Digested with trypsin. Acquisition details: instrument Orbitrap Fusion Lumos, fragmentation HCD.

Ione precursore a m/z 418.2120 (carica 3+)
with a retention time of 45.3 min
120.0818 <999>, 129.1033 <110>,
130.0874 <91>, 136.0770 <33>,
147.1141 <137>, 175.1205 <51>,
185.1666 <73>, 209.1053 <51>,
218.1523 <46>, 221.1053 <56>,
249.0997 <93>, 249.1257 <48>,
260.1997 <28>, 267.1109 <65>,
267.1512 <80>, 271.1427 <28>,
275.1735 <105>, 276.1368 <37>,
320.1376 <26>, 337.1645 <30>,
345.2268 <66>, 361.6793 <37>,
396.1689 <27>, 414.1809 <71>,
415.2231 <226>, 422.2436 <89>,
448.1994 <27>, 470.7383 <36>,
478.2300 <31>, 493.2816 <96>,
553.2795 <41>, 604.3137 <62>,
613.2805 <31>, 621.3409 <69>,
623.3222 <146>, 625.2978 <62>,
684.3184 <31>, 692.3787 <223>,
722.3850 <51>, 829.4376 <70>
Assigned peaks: imm F (120.0818); y_1-H2O (129.1033); y_1-NH3 (130.0874); y_1 (147.1141); internal HA (209.1053); y_2 (218.1523); internal EH-H2O (249.0997); internal EH (267.1109); a_2 (267.1512); internal AQA (271.1427); y_3 (275.1735); internal AFG (276.1368); internal HAQ (337.1645); internal FEH-H2O (396.1689); internal FEH (414.1809); y_8^2 (415.2231); y_4 (422.2436); y_9-H2O^2 (470.7383); y_5 (493.2816); y_10^2 (553.2795); y_6-NH3 (604.3137); y_6 (621.3409); y_7 (692.3787); y_8 (829.4376)
Matches: {"FFEHAQAFGAK": "99%"}
Mods: none
Calculated monoisotopic mass: 1251.6037 Da
Bonds covered: 9 of 10
Residues the ladder does not order: F2-E3